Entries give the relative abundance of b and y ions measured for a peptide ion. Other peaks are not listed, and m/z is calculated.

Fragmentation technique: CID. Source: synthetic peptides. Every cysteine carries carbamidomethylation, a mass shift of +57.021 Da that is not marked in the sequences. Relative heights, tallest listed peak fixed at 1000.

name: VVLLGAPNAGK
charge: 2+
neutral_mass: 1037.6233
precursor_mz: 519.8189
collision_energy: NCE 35
mz: [199.144,204.134,243.637,275.171,279.156,312.228,364.208,389.214,420.751,425.312,470.285,482.334,486.267,553.371,557.304,614.326,650.424,727.410,764.466,835.504,840.494,892.525,939.562]
relInt: [158,14,1,20,2,278,5,7,263,430,11,111,152,127,149,1000,4,284,8,35,442,13,5]
label: ["b2","y2","y5(2+)","y3","y6(2+)","b3","y8(2+)","y4","y9(2+)","b4","y10(2+)","b5","y5","b6","y6","y7","b7","y8","b8","b9","y9","b10","y10"]

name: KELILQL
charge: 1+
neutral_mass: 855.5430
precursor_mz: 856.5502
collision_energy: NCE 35
mz: [258.145,260.160,371.229,373.245,484.313,486.329,597.397,599.413,725.456,728.455]
relInt: [82,14,227,35,445,31,957,67,1000,51]
label: ["b2","y2","b3","y3","b4","y4","b5","y5","b6","y6"]

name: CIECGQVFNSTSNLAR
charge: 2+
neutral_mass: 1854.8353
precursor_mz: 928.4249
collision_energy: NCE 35
mz: [359.240,403.165,431.723,473.283,505.257,560.315,563.195,620.217,647.331,661.363,727.346,748.275,748.395,791.868,847.344,848.410,862.438,994.412,1009.506,1108.455,1108.575,1195.487,1236.633,1293.655,1296.535,1383.567,1453.685,1582.728,1610.694,1681.731]
relInt: [172,165,74,67,79,355,232,70,52,213,138,508,508,227,535,243,615,172,1000,359,359,156,108,182,169,174,323,61,144,98]
label: ["y3","b3","y8(2+)","y4","y9(2+)","y5","b4","b5","y12(2+)","y6","y13(2+)","b6","y7","y14(2+)","b7","y15(2+)","y8","b8","y9","b9","y10","b10","y11","y12","b11","b12","y13","y14","b14","b15"]